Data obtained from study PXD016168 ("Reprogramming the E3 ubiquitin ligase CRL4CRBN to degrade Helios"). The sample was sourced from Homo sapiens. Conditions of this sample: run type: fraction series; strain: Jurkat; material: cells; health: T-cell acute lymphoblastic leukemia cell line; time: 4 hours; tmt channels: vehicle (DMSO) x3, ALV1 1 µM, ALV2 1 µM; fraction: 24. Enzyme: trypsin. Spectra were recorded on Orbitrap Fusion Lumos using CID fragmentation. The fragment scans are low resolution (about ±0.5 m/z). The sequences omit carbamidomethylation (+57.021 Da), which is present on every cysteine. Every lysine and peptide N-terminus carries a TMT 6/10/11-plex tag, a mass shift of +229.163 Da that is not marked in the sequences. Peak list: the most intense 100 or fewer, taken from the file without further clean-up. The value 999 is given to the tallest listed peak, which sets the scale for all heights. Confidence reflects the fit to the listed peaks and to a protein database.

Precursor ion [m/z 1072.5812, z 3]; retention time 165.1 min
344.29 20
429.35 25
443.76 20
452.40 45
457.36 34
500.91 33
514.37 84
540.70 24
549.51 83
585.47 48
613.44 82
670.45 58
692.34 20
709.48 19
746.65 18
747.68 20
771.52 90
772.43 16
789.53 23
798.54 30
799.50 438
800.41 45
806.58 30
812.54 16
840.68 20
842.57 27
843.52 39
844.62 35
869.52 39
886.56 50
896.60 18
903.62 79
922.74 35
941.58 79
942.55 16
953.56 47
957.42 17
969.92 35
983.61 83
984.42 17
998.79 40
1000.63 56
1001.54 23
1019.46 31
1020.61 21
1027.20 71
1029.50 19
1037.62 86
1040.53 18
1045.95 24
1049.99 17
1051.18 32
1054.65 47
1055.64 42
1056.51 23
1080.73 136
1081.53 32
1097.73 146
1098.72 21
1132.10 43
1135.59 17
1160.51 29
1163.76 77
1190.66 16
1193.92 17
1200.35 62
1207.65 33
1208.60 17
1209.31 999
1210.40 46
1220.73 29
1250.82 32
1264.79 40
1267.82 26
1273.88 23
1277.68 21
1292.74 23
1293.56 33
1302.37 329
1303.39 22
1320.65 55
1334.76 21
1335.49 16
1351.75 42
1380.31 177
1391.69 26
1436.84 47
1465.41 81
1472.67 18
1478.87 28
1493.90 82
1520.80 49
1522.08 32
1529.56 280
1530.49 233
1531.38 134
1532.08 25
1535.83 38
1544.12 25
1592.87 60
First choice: GGLGVGEPGPLGGGGSGGPQMGLPPPPPALRPR [secure]
Modified residues: only the fixed ones; Elemental formula: C139[13C]4H232N41[15N]O40S; Precursor mass error: -0.6 ppm; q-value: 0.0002; Protein's organism: Homo sapiens; Measured neutral mass: 3214.722 Da
What each peak is: 1209.31 [y26^2], 799.50 [b7], 1302.37 [y28^2], 1380.31 [y30^2], 1097.73 [y10], 1080.73 [y10-NH3], 771.52 [a7], 514.37 [b4], 549.51 [y10^2], 983.61 [y9-NH3], 613.44 [b5], 1465.41 [y32^2], 903.62 [y8], 941.58 [y19^2], 1163.76 [b11], 1027.20 [y22^2], 1592.87 [b18], 670.45 [b6], 1000.63 [y9], 886.56 [y8-NH3], 585.47 [a5], 1436.84 [y31^2], 953.56 [b9], 800.41 [b7+i], 1132.10 [y24^2], 1351.75 [y29^2], 998.79 [y21^2], 869.52 [y17^2], 1535.83 [b17], 457.36 [b3], 1250.82 [y12-NH3], 806.58 [y7], 1220.73 [b12], 1478.87 [b16], 1267.82 [y12], 429.35 [a3], 789.53 [y7-NH3], 1001.54 [y9+i], 1273.88 [y27^2], 1334.76 [b14], 1277.68 [b13], 1098.72 [y10+i], 344.29 [b2], 709.48 [y6], 896.60 [b8], 984.42 [y9-NH3+i]